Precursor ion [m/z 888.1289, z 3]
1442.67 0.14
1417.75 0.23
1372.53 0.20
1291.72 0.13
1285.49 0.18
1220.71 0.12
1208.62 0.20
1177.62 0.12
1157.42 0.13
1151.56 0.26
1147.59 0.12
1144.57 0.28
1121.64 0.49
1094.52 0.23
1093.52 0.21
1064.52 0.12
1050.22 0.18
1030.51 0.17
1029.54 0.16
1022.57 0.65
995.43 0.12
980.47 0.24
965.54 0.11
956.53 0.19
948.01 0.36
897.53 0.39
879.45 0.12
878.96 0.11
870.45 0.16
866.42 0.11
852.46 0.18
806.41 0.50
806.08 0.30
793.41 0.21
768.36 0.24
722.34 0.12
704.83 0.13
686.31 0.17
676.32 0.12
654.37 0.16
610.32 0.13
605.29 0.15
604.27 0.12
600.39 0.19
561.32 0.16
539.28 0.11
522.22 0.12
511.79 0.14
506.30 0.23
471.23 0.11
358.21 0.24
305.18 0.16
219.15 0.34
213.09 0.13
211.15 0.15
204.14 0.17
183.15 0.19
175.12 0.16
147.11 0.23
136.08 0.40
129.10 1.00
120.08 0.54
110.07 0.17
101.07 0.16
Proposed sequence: FVKDDYPDIYDAVVGLNKAAYTGK - firm, 99%
Modifications: none | Precursor error: +12.1 ppm | Share of listed intensity explained: 56% | Bonds covered: 16 of 23 | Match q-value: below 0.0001 | From protein: Carboxymuconolactone decarboxylase-like domain-containing protein (MMP1156, Q6LY37) | Protein positions: 13-36 | Species: Methanococcus maripaludis | Order not fixed by the main ion series: F1-V2, P7-I9, Y10-D11, N17-K18, A20-Y21
Peak annotations: {"immonium F": 120.08, "y(1)-H2O": 129.10, "immonium Y": 136.08, "y(1)": 147.11, "y(2)": 204.14, "int. PD": 213.09, "a(2)": 219.15, "y(3)": 305.18, "b(3)-NH3": 358.21, "y(10)++": 511.79, "int. KDDY": 522.22, "y(5)": 539.28, "y(11)++": 561.32, "int. PDIYD": 604.27, "b(5)": 605.29, "y(6)": 610.32, "b(11)++": 686.31, "b(6)": 768.36, "y(8)": 852.46, "y(18)++": 948.01, "y(9)": 965.54, "y(10)": 1022.57, "y(19)++": 1029.54, "b(9)": 1093.52, "b(9) iso1": 1094.52, "y(11)": 1121.64, "y(21)++": 1144.57, "y(22)++": 1208.62, "y(12)": 1220.71, "y(13)": 1291.72, "b(12)": 1442.67}

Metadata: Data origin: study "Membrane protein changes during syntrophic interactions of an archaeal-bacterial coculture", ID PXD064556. The study covers Nitratidesulfovibrio vulgaris str. Hildenborough and Methanococcus maripaludis S2. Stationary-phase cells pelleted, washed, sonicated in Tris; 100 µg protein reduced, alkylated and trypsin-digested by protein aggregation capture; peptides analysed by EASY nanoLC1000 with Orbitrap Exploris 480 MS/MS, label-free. The digestion used trypsin. Acquisition: HCD on Orbitrap Exploris 480.